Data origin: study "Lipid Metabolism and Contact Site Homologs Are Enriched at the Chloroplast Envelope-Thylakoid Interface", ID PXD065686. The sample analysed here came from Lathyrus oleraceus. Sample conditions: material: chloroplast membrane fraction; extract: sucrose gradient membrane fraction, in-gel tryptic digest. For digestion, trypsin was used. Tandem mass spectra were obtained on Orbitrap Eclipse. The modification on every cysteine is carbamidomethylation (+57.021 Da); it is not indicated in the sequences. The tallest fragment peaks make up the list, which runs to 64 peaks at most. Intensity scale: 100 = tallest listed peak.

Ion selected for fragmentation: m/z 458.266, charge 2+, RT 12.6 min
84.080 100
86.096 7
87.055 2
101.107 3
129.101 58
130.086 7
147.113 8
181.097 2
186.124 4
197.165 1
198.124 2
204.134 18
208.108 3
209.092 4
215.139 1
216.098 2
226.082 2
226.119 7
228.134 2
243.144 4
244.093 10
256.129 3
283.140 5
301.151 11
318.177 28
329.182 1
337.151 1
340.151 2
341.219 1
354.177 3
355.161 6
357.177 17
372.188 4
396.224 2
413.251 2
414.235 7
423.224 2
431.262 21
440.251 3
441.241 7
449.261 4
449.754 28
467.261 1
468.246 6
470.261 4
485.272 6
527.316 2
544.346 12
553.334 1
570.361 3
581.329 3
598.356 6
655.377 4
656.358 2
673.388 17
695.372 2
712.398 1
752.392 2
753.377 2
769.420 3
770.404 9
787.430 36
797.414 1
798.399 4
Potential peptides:
- KNEIINGK | confident, 99%
Formula: C39H70N12O13
Monoisotopic mass: 914.5185 Da
Share of listed intensity explained: 91%
Backbone bonds with an ion: 7 of 7
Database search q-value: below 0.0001
Source protein: Rieske domain-containing protein (KIW84_025467, A0A9D5BDL3)
Protein positions: 233-240
Observed mass: 914.517 Da
Residues the ladder does not order: none
Ions assigned:
84.080  immonium K-NH3
86.096  immonium L/I
87.055  immonium N
101.107  a1
129.101  y1-H2O
130.086  y1-NH3
147.113  y1
186.124  y2-H2O
204.134  y2
216.098  internal NE-CO
226.082  internal NE-H2O
226.119  b2-NH3
228.134  internal IN
243.144  b2
244.093  internal NE
301.151  y3-NH3
318.177  y3
341.219  internal IIN
354.177  b3-H2O
355.161  b3-NH3
357.177  internal NEI
372.188  b3
413.251  y4-H2O
414.235  y4-NH3
431.262  y4
449.261  parent-H2O²⁺
449.754  parent-NH3²⁺
467.261  b4-H2O
468.246  b4-NH3
470.261  internal NEII
485.272  b4
527.316  y5-NH3
544.346  y5
570.361  a5
581.329  b5-NH3
598.356  b5
655.377  y6-H2O
656.358  y6-NH3
673.388  y6
695.372  b6-NH3
712.398  b6
752.392  b7-NH3
769.420  b7
770.404  y7-NH3
787.430  y7